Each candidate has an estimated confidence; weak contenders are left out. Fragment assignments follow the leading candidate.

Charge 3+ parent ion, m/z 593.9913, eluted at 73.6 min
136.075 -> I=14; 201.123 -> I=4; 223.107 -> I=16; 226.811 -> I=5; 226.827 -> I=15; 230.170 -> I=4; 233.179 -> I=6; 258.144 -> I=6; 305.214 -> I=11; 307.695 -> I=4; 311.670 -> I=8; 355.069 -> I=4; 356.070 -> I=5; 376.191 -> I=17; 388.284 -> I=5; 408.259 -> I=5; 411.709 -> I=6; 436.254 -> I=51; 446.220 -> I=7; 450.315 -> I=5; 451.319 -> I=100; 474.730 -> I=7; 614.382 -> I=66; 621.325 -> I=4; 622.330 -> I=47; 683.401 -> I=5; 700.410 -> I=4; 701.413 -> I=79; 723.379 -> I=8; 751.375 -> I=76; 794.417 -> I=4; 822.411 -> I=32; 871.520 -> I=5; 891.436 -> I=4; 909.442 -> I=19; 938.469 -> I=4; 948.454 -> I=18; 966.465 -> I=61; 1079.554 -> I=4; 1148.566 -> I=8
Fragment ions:
mz,ion
136.075,immonium Y
201.123,internal LS
258.144,internal SGL
305.214,whole tag
307.695,y2++
408.259,a1
436.254,b1
451.319,y1
614.382,y2
622.330,b2
683.401,y3-H2O
701.413,y3
723.379,a3
751.375,b3
794.417,a4
822.411,b4
871.520,y5
891.436,b5-H2O
909.442,b5
938.469,a6
948.454,b6-H2O
966.465,b6
1079.554,b7
1148.566,b8-H2O
ID: [+304.2071]-MWEASGLSYK[+304.2071]
Confidence in the match: very strong
Not ruled out: none close
Modifications: a TMTpro tag on the N-terminus and a TMTpro tag on K10
Monoisotopic mass: 1778.9522 Da
Mass error: -0.1 ppm
Explained intensity: 84%
Bonds covered: 9 of 9
Protein match: D-alanine--D-alanine ligase (ddl, Q6MQ94)
Protein positions: 330-339
Measured neutral mass: 1778.952 Da
Order not shown by the fragments: none

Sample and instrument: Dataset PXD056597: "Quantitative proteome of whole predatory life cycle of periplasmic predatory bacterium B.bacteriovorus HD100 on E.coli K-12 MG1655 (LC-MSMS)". The sample derives from Bdellovibrio bacteriovorus HD100. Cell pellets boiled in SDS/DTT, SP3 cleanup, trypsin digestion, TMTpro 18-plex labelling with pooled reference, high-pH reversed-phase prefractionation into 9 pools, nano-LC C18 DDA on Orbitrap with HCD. Recorded for this sample: strain: HD100 and K-12 MG1655; material: cell pellet; genotype: wild type; medium: Ca/HEPES buffer. Proteins were digested with trypsin. The data come from Orbitrap Fusion Lumos.